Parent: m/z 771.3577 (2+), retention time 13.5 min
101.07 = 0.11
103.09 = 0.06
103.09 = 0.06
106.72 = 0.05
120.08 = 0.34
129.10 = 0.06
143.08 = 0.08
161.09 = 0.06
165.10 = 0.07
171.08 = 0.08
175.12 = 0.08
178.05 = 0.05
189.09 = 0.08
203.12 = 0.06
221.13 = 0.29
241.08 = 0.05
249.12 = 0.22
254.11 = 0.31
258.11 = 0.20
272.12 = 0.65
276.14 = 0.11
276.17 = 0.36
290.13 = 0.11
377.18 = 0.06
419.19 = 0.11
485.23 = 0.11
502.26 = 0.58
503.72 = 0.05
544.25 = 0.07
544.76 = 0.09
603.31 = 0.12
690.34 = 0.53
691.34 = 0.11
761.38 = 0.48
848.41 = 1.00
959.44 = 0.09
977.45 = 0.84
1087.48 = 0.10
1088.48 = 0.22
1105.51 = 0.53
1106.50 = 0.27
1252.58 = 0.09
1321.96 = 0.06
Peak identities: y1 at 175.12 | y2 at 276.17 | y4 at 502.26 | y5 at 603.31 | y6 at 690.34 | y7 at 761.38 | y8 at 848.41 | y9 at 977.45 | y10 at 1105.51 | y11 at 1252.58 | b2 at 189.09 | b3 at 290.13 | y4-NH3 at 485.23 | y9-H2O at 959.44 | y10-NH3 at 1088.48 | y10-H2O(2+) at 544.25 | b2-H2O at 171.08 | b3-H2O at 272.12 | b4-H2O at 419.19 | a2 at 161.09 | int TF-CO at 221.13 | int TF at 249.12 | int QE at 258.11 | int TFQ at 377.18 | imm(Q) at 101.07 | imm(F) at 120.08
Best hit: STTFQESASTPETR
Match probability: 0.99
Could also be: none in contention
Precursor mass error: +0.2 ppm
Cleavages seen: 11 of 13
From protein: Tektin-4 (TEKT4, Q8WW24)
Precursor neutral mass: 1540.701 Da
Order not shown by the fragments: S1-T2, P11-E12

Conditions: Sample source (organism): Homo sapiens. The experiment used HCD for fragmentation.